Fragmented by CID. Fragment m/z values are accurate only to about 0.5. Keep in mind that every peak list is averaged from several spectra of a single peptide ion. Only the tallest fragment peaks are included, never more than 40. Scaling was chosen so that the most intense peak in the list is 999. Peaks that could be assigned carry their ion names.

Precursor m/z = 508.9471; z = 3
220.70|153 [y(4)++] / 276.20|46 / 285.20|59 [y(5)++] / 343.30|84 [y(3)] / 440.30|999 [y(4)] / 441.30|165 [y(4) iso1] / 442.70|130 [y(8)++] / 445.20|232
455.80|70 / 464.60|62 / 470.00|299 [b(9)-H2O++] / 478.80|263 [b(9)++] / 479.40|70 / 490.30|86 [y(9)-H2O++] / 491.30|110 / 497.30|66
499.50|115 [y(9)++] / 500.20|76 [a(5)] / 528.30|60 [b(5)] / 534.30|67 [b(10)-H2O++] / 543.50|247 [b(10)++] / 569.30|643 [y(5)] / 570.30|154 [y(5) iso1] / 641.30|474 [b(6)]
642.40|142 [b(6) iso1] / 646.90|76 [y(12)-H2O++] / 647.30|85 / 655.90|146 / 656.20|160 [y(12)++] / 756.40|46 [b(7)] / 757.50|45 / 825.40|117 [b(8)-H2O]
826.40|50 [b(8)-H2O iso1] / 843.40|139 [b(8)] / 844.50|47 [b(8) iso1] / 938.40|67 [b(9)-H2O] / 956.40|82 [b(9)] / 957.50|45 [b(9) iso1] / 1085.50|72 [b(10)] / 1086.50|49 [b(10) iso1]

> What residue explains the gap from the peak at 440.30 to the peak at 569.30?
The observed gap, 129.00, agrees with the residue mass of glutamate (E), 129.04.

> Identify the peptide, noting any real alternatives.
TLLEAIDSIEPPAR
ID confidence: 0.99

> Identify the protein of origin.
Elongation factor 1-alpha-A (tef101, P0CT53), residues 225 to 238; number of other genes with the same peptide: 2.

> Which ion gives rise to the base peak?
The ion y(4) gives the peak at m/z 440.30; it corresponds to the last 4 residues (PPAR), charge 1+.